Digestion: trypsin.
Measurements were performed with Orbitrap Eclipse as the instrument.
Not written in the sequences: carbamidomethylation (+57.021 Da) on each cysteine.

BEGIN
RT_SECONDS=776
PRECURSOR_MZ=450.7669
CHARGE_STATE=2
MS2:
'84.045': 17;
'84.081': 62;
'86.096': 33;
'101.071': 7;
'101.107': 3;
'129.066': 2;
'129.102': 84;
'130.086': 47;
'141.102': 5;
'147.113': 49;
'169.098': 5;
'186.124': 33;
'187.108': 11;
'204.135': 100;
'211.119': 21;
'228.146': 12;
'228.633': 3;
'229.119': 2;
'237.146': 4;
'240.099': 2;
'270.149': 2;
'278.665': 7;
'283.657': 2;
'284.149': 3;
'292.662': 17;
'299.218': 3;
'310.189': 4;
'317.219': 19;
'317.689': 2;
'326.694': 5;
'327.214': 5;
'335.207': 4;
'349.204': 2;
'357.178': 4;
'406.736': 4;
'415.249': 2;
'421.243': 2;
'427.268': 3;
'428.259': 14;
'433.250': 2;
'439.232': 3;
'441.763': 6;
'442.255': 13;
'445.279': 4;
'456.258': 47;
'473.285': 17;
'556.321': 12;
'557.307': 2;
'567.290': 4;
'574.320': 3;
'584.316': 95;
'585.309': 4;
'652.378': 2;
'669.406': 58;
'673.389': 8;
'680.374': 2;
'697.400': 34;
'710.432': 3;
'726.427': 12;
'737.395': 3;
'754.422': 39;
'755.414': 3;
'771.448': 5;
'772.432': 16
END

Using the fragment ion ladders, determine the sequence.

Converting the precursor at m/z 450.7669 (2+) to neutral mass gives 899.519 Da.

The y ions, taken from the C-terminus, build up from water plus a proton (19.018):
y1 147.113: +128.095 = K
y2 204.135: +57.022 = G
y3 317.219: +113.084 = L/I
y4 445.279: +128.060 = Q
y5 574.320: +129.041 = E
y6 673.389: +99.069 = V
From the last y ion to the whole peptide (MH+): 227.14 = possibly A + R, or L/I + N, or Q + V (order not shown)

The b-ion series, read from the N-terminus, with a start of 1.007 (one proton):
b2 228.146: +227.139 = possibly A + R, or L/I + N, or Q + V (order not shown)
b3 327.214: +99.068 = V
b4 456.258: +129.044 = E
b5 584.316: +128.058 = Q
b6 697.400: +113.084 = L/I
b7 754.422: +57.022 = G
Last b ion to MH+ minus water: 128.09 = K

What the steps support is {227.139}VEQLGK; they leave the rest open. L is written for L/I.

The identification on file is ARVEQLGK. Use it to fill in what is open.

Gap 227.139 -> AR (227.138)
The peptide's calculated mass is 899.519 Da.

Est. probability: 0.99
What each peak is:
- 84.045: immonium E-H2O
- 84.081: immonium K-NH3
- 86.096: immonium L/I
- 101.071: immonium Q
- 101.107: immonium K
- 129.102: y1-H2O
- 130.086: y1-NH3
- 147.113: y1
- 186.124: y2-H2O
- 187.108: y2-NH3
- 204.135: y2
- 211.119: b2-NH3
- 228.146: b2
- 228.633: b4 2+
- 229.119: internal VE
- 283.657: b5-H2O 2+
- 284.149: b5-NH3 2+
- 292.662: b5 2+
- 299.218: a3
- 310.189: b3-NH3
- 317.219: y3
- 327.214: b3
- 349.204: b6 2+
- 357.178: internal VEQ
- 406.736: y7-NH3 2+
- 415.249: y7 2+
- 427.268: y4-H2O
- 439.232: b4-NH3
- 441.763: precursor-H2O 2+
- 442.255: precursor-NH3 2+
- 445.279: y4
- 456.258: b4
- 556.321: a5
- 567.290: b5-NH3
- 574.320: y5
- 584.316: b5
- 669.406: a6
- 673.389: y6
- 680.374: b6-NH3
- 697.400: b6
- 726.427: a7
- 737.395: b7-NH3
- 754.422: b7